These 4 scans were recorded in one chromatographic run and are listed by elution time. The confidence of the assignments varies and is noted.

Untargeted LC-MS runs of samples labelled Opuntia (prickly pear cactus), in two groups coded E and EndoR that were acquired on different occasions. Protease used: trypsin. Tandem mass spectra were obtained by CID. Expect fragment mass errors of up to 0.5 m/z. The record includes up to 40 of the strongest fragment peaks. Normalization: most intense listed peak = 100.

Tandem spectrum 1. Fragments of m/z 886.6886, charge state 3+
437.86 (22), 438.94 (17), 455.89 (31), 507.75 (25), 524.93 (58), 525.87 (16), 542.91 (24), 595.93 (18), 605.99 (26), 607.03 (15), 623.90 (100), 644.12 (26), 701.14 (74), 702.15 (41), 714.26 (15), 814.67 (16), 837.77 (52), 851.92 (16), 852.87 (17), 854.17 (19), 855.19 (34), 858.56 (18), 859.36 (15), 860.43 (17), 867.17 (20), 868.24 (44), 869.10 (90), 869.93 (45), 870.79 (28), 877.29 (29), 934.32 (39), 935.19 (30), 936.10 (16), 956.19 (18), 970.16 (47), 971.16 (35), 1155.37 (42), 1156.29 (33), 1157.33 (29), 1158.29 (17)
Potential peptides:
1) M[+15.9949]YQGGAGGDMGGAMDDDGPSAGGASGAGPK | 70%
2) MYQGGAGGDMGGAM[+15.9949]DDDGPSAGGASGAGPK | 10%
3) MYQGGAGGDM[+15.9949]GGAMDDDGPSAGGASGAGPK | 10%
The peaks do not settle the modification site.
Measured neutral mass: 2657.044 Da
Annotated peaks, taking the likeliest candidate:
y8 644.12
y9 701.14
y20^2 837.77
b6 623.90
b18^2 851.92
b6-H2O 605.99
b21-H2O^2 970.16
y12 or a10 956.19
y9 M+1 702.15

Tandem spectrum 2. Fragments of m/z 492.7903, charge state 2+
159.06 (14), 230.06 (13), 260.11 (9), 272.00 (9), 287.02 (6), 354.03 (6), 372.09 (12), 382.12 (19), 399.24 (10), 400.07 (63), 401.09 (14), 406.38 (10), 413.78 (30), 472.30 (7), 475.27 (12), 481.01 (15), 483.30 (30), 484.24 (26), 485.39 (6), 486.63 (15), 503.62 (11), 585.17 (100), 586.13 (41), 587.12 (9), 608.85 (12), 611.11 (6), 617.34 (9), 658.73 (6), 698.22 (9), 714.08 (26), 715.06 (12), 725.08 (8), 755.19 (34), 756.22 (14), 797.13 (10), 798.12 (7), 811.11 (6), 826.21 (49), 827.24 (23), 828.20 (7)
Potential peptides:
1) SAAGLPIDLK | 90%
Error: +0.9 ppm
Measured neutral mass: 983.566 Da
Annotated peaks:
y2 260.11
y5 585.17
y6 698.22
y7 755.19
y8 826.21
y8^2 413.78
b2 159.06
b3 230.06
b4 287.02
b5 400.07
b8 725.08
b5-H2O 382.12
a5 372.09
b5 M+1 401.09
y5 M+1 586.13
y7 M+1 756.22
y8 M+1 827.24

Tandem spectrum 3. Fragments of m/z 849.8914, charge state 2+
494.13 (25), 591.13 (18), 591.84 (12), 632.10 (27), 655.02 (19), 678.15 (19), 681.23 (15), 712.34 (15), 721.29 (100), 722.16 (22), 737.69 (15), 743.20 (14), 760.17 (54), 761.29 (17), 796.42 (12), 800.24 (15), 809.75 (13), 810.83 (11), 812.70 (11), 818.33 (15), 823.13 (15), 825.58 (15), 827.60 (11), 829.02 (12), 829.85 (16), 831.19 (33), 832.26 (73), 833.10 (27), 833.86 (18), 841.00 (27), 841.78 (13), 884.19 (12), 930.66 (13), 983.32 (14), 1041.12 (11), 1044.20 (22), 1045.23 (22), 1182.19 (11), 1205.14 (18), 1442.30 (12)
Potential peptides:
1) [+42.0106]-GSAPYHGQSYDLSFK | 70%
2) something else | 30%
Measured neutral mass: 1697.768 Da
Annotated peaks:
y4 494.13
y9 1044.20
y12^2 721.29
y14^2 800.24
b6 655.02
b11 1205.14
b8-NH3 823.13
y5-H2O or y10^2 591.13

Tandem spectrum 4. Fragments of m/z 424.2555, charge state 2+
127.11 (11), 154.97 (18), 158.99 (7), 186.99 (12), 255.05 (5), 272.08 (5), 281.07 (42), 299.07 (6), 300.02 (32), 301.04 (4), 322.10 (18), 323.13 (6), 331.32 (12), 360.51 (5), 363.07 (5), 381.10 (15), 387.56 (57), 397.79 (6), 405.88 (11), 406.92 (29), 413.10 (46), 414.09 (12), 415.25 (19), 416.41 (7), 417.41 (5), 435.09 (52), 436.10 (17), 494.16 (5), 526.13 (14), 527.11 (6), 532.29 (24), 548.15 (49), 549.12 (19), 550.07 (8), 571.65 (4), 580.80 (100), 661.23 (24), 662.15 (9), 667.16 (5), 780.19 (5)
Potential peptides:
1) DALLLFR | 50%
2) something else | 50%
Measured neutral mass: 846.496 Da
Annotated peaks:
y2 322.10
y3 435.09
y4 548.15
y5 661.23
y5^2 331.32
b2 186.99
b3 300.02
b4 413.10
b5 526.13
a2 158.99
a3 272.08
parent-H2O^2 415.25
b4 M+1 414.09
y3 M+1 436.10
b5 M+1 527.11
y4 M+1 549.12
y5 M+1 662.15